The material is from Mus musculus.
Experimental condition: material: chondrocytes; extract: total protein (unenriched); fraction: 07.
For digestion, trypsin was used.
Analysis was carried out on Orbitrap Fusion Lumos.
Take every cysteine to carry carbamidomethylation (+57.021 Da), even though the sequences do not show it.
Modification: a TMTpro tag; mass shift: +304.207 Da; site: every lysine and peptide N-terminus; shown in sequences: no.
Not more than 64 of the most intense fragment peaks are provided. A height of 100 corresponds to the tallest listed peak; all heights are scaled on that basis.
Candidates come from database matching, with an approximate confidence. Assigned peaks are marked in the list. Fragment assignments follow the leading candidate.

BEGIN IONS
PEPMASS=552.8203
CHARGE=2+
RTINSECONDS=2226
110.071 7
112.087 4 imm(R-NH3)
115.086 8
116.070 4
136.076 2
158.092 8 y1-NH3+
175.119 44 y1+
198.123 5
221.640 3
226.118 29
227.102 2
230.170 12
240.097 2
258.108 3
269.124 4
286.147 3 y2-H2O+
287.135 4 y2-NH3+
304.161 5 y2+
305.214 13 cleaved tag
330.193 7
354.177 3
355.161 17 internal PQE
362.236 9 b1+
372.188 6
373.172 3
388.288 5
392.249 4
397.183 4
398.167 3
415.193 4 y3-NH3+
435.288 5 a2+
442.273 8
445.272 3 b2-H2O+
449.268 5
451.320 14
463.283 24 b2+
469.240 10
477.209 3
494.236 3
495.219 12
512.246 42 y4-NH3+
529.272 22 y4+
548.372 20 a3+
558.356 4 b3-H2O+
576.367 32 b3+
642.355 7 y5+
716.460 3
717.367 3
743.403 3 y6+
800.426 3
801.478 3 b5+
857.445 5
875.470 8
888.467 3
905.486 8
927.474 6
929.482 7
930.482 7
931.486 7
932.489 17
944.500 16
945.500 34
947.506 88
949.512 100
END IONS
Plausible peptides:
1. GTLPQER, high
Mods: only the fixed ones
Calculated mass: 1103.6260 Da
Precursor error: +0.1 ppm
Intensity explained: 36%
From protein: Hydroxyacid-oxoacid transhydrogenase, mitochondrial (Adhfe1, Q8R0N6)
Residues: 434-440
Species: Mus musculus
Neutral mass: 1103.626 Da
Order not shown by the fragments: P4-Q5